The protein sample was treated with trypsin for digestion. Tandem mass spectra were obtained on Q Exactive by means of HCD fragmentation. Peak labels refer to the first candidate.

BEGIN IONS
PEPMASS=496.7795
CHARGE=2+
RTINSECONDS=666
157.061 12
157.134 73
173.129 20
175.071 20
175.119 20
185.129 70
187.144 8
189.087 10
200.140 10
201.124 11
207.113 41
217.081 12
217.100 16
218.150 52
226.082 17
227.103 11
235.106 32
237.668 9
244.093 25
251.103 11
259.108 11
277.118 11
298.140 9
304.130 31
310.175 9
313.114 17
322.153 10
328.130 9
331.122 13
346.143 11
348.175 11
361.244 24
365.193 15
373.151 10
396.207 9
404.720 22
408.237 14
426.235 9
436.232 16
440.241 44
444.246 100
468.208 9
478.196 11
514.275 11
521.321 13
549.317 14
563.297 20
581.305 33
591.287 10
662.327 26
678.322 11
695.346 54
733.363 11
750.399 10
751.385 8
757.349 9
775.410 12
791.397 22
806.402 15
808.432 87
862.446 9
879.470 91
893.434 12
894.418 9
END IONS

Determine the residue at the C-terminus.
Lysine (K).

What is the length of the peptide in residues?
A total of 9 residues.

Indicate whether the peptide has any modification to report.
None to report.

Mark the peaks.
- y2 +AK, 218.15
- y4 +PE, 444.25
- y5 +H, 581.31
- y6 +N, 695.35
- y6^2, 348.18
- y7 +L, 808.43
- y7^2, 404.72
- y8 +A, 879.47
- y8^2, 440.24
- b2 +IA, 185.13
- b5 +LNH, 549.32
- b7 +PE, 775.41
- y2-H2O, 200.14
- y2-NH3, 201.12
- y4-H2O, 426.24
- y5-H2O, 563.30
- y6-NH3, 678.32
- y7-NH3^2, 396.21
- y8-NH3, 862.45
- a2, 157.13
- a5, 521.32
- int PE, 227.10
- int PEA, 298.14
- int LNH, 365.19
- int ALNH, 436.23

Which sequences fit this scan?
IALNHPEAK
Estimated probability: 99%

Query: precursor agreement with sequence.
Calc. m/z 496.7798, error -0.6 ppm.